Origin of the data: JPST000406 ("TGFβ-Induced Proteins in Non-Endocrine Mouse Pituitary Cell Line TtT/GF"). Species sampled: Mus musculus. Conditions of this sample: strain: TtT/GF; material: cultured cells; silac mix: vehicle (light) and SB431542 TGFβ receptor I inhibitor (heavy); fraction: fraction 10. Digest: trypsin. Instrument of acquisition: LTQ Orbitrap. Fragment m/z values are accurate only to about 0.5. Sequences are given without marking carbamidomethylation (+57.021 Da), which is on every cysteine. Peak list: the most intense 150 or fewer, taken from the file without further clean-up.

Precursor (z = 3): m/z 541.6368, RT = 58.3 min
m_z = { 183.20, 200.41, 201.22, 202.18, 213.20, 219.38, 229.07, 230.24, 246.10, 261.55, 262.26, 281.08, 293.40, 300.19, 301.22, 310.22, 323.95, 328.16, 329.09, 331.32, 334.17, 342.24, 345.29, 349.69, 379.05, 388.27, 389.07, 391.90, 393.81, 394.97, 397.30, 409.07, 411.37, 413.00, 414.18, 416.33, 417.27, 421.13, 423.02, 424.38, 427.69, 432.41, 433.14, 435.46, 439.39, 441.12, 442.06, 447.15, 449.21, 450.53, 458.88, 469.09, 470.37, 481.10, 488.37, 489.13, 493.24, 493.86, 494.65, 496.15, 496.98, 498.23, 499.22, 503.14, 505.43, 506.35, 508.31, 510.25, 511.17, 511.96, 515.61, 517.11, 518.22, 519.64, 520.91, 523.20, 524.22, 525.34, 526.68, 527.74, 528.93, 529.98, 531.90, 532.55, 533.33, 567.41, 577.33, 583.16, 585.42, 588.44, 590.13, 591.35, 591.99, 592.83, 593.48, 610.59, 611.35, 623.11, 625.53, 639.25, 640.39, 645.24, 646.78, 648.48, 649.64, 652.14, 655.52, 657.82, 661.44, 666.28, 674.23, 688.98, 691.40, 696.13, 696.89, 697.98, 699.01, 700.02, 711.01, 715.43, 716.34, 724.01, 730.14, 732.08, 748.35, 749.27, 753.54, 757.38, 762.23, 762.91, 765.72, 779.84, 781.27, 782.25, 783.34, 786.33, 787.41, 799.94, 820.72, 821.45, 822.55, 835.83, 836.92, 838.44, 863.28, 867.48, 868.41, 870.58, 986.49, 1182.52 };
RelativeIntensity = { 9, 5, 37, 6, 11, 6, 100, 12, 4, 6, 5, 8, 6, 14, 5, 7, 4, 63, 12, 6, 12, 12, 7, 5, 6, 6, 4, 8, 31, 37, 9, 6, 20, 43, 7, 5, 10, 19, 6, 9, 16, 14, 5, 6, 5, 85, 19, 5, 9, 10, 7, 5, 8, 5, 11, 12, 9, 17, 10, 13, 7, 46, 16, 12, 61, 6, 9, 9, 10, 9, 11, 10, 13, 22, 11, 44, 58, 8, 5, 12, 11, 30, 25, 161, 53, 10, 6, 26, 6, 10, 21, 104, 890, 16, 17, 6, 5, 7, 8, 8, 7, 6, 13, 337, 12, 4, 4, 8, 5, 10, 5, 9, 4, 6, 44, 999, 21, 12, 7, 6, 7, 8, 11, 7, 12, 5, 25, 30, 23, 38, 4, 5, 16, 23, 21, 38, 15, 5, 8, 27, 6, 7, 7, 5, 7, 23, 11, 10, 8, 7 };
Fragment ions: a2 (201.22), b2 (229.07), b3 (328.16), y7^2 (393.81), y11^3 (394.97), b4 (441.12), b4+i (442.06), y11^2 (591.99), y12^2 (648.48), y13^2 (697.98), y14-H2O^2 (753.54), y14^2 (762.23), y7 (786.33), y7+i (787.41)
Peptide call: VEVLPVSLPGEHGQR[+6.0201], 0.99
Modifications: a heavy SILAC label on R15 | Mass error: +0.1 ppm | Share of listed intensity explained: 59% | Bonds covered: 5 of 14 | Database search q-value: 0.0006 | Protein: Fibronectin (Fn1, P11276) | Residues: 938-952 | Taxon: Mus musculus | Neutral mass: 1621.889 Da | Stretches of unproven order: P5-L8, P9-R15